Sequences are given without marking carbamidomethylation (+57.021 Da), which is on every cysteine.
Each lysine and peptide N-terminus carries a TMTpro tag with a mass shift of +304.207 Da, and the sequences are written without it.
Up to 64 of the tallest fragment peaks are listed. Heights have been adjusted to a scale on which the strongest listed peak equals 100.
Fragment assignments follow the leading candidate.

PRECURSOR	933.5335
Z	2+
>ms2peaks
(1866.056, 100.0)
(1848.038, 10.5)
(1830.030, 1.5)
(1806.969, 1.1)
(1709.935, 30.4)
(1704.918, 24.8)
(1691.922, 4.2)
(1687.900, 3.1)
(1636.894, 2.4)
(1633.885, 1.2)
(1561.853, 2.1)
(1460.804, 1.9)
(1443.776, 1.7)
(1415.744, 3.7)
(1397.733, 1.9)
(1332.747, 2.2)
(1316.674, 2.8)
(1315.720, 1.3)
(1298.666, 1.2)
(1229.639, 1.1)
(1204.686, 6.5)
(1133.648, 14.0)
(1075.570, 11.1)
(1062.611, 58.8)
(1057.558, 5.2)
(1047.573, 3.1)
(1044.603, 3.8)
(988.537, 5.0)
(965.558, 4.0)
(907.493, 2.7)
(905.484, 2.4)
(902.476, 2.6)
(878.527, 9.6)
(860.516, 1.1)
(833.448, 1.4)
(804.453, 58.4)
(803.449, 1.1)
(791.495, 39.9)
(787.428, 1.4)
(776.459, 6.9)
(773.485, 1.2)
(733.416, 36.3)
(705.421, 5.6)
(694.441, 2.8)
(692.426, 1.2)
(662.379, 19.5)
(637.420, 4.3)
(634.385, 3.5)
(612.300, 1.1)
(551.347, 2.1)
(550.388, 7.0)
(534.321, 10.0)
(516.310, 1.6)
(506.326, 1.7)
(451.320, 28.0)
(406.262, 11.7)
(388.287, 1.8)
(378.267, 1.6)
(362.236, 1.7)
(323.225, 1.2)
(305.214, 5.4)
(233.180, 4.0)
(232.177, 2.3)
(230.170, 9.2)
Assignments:
* 451.320 = y1 +K
* 550.388 = y2 +V
* 637.420 = y3 +S
* 694.441 = y4 +G
* 791.495 = y5 +P
* 878.527 = y6 +S
* 965.558 = y7 +S
* 1062.611 = y8 +P
* 1133.648 = y9 +A
* 1204.686 = y10 +A
* 1332.747 = y11 +Q
* 1460.804 = y12 +Q
* 406.262 = b1 +T
* 534.321 = b2 +Q
* 662.379 = b3 +Q
* 733.416 = b4 +A
* 804.453 = b5 +A
* 988.537 = b7 +PS
* 1075.570 = b8 +S
* 1229.639 = b10 +PG
* 1316.674 = b11 +S
* 1415.744 = b12 +V
* 773.485 = y5-H2O
* 860.516 = y6-H2O
* 1044.603 = y8-H2O
* 1315.720 = y11-NH3
* 1443.776 = y12-NH3
* 516.310 = b2-H2O
* 787.428 = b5-NH3
* 1057.558 = b8-H2O
* 1298.666 = b11-H2O
* 1397.733 = b12-H2O
* 378.267 = a1
* 506.326 = a2
* 634.385 = a3
* 705.421 = a4
* 776.459 = a5
* 1047.573 = a8
* 1866.056 = precursor
* 305.214 = whole tag
Sequence: TQQAAPSSPGSVK, secure
Mods: only the fixed ones
Formula: C68[13C]14H138N18[15N]4O26
Calculated mass: 1865.0504 Da
Cleavages seen: 12 of 12
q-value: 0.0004
Protein: Protein sidekick-2 isoform X1 (SDK2, A0A9F5MUD4)
Organism: Python bivittatus
Precursor neutral mass: 1865.052 Da
Stretches of unproven order: none

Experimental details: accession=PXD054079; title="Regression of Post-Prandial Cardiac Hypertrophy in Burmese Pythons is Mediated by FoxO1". Species: Python bivittatus. Sample details: material: heart ventricle tissue; mixed: pooled feeding timepoints (TMT multiplex). The proteins were cleaved with trypsin. What were the spectra measured on? Q Exactive HF-X. These are deconvoluted peaks, so an ion of higher charge, the precursor included, can appear at its 1+ m/z.